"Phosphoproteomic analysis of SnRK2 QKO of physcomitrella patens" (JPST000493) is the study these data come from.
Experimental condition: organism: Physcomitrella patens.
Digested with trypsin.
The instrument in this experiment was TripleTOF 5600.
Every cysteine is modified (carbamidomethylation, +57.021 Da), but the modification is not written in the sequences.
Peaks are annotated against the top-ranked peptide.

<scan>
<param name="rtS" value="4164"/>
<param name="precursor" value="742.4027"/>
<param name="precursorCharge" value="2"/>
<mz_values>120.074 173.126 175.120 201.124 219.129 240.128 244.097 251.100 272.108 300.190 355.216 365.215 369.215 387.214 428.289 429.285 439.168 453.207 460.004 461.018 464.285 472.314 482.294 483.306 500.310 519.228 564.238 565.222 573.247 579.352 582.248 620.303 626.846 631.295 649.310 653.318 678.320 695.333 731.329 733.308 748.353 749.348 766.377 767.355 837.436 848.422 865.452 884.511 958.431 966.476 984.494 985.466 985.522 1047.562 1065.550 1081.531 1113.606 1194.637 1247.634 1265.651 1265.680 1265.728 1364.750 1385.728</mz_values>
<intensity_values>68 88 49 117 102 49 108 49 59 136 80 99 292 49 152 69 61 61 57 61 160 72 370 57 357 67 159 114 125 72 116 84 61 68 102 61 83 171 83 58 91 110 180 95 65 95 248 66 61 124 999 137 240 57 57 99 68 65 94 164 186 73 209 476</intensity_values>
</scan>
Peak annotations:
* 173.126 = a2
* 201.124 = b2
* 300.190 = b3
* 369.215 = b4-18
* 453.207 = internal PNGPS
* 472.314 = a5
* 482.294 = b5-18
* 500.310 = b5
* 579.352 = b6-18
* 966.476 = y10-18
* 984.494 = y10
* 1194.637 = b12
* 1265.680 = b13
* 1364.750 = b14
Top candidate: TVVSIPNGPSELAVT 99%
Share of listed intensity explained: 38% | Cleavages seen: 6 of 14 | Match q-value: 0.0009 | Precursor neutral mass: 1482.791 Da | Peptide ends: one end was not made by the enzyme